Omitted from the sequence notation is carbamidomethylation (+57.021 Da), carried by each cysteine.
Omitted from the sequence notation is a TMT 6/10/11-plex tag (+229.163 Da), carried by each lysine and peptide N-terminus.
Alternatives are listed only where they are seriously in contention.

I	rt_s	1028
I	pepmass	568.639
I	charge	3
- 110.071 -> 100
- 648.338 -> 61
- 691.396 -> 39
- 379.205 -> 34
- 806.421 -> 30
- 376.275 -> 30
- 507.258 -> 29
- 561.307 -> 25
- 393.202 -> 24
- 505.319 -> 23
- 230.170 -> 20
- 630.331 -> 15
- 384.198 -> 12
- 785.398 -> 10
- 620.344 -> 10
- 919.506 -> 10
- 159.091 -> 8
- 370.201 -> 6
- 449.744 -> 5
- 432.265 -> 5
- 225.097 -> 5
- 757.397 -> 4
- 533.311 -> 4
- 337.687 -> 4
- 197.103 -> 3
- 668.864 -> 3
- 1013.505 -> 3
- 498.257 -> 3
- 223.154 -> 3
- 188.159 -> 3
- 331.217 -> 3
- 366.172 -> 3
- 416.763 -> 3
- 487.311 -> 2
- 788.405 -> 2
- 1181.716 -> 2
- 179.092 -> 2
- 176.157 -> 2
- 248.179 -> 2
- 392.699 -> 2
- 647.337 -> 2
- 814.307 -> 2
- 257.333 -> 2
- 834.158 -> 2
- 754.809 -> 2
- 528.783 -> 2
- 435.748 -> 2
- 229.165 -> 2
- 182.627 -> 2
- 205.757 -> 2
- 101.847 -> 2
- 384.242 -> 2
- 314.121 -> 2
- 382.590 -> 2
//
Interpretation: TTESHLDWEK
Confidence: high
Explained intensity: 84%
Bonds covered: 9 of 9
Protein match: Nucleolar transcription factor 1 (UBTF, A0A8V1A889)
Protein positions: 22-31
Organism: Gallus gallus
Measured neutral mass: 1702.895 Da
Peak assignments: 376.275: y_1, 505.319: y_2, 691.396: y_3, 806.421: y_4, 919.506: y_5, 528.783: y_6^2, 331.217: b_1, 432.265: b_2, 561.307: b_3, 648.338: b_4, 785.398: b_5, 393.202: b_5^2, 449.744: b_6^2, 1013.505: b_7, 507.258: b_7^2, 487.311: y_2-H2O, 337.687: y_3-NH3^2, 788.405: y_4-H2O, 630.331: b_4-H2O, 384.198: b_5-H2O^2, 498.257: b_7-H2O^2, 533.311: a_3, 620.344: a_4, 197.103: internal SH-CO, 225.097: internal SH, 110.071: immonium H, 159.091: immonium W, 230.170: whole tag

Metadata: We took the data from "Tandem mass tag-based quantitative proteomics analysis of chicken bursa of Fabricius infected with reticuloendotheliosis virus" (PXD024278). The biological material was derived from Gallus gallus. Conditions of this sample: strain: specific-pathogen-free chicken; material: bursa of Fabricius; fraction: 5. enzyme=trypsin. For these measurements the instrument was Q Exactive Plus and fragmentation was done by HCD.